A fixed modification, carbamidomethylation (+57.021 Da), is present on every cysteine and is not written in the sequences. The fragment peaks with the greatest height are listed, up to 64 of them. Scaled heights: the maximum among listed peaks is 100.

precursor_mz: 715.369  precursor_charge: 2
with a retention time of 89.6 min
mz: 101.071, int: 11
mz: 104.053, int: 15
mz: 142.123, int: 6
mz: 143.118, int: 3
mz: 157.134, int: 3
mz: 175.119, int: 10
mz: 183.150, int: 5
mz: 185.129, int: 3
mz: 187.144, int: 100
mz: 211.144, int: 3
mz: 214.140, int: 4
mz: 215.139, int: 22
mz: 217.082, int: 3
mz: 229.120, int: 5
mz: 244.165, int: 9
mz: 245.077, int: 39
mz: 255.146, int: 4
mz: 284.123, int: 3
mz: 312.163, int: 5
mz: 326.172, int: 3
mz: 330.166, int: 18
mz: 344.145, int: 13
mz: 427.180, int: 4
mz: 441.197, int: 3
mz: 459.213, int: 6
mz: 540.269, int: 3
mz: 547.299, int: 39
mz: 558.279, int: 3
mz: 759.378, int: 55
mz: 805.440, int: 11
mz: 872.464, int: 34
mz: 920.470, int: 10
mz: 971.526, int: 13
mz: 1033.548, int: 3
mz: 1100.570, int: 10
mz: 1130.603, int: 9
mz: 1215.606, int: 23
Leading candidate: TIDEVLPDAFGPR
Conf.: very high, 99%
Mods: none
Formula: C64H100N16O21
Bonds covered: 7 of 12
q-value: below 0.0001
Order not shown by the fragments: T1-I2, P7-D8, A9-P12
What each peak is:
  175.119 y1
  547.299 y5
  759.378 y7
  872.464 y8
  971.526 y9
  1100.570 y10
  1215.606 y11
  215.139 b2
  330.166 b3
  459.213 b4
  558.279 b5
  255.146 y2-NH3
  312.163 y3-NH3
  441.197 b4-H2O
  540.269 b5-H2O
  187.144 a2
  183.150 int LP-CO
  211.144 int LP
  217.082 int DE-CO
  229.120 int ID
  245.077 int DE
  284.123 int PDA
  326.172 int LPD
  344.145 int DEV

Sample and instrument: In terms of species, the sample is from Microbacterium sp. LEw-1055. Digested with trypsin. The spectra were recorded on Q Exactive HF.